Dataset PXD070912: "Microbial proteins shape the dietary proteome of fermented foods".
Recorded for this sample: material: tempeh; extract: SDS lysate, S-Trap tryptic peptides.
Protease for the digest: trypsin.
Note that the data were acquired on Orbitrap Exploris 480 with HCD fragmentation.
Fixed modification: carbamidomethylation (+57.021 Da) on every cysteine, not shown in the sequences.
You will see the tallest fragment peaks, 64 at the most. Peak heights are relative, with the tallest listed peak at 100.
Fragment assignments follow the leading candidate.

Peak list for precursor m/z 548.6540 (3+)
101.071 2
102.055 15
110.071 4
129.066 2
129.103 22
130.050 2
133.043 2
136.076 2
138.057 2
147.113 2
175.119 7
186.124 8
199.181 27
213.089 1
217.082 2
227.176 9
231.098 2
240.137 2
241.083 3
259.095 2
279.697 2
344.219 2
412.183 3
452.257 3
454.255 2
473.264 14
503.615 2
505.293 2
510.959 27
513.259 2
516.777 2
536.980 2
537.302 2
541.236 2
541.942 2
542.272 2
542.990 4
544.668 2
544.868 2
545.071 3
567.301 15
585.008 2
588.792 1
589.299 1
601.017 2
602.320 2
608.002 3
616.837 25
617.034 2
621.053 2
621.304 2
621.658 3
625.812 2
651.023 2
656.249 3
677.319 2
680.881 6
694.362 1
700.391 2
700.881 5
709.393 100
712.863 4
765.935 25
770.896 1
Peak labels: 709.393 (y12²⁺), 199.181 (a2), 510.959 (y13³⁺), 765.935 (y13²⁺), 616.837 (y10²⁺), 102.055 (imm E), 567.301 (y9²⁺), 473.264 (y12³⁺), 227.176 (b2), 186.124 (int(GK)), 175.119 (y1), 680.881 (y11²⁺), 700.881 (y12-NH3²⁺), 241.083 (int(EE-H2O)), 452.257 (y7²⁺), 700.391 (y12-H2O²⁺), 454.255 (y11³⁺), 217.082 (int(ES)), 231.098 (int(TE)), 516.777 (y8²⁺), 344.219 (y5²⁺), 259.095 (int(EE)), 279.697 (y4²⁺), 213.089 (int(TE-H2O))
Proposed sequence: ILGKVTESEEVKRR
Estimated probability: 0.99
Monoisotopic mass: 1642.9366 Da
Precursor error: +2.2 ppm
Cleavages seen: 10 of 13
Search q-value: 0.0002
Residues the ladder does not order: S8-E9, V11-R13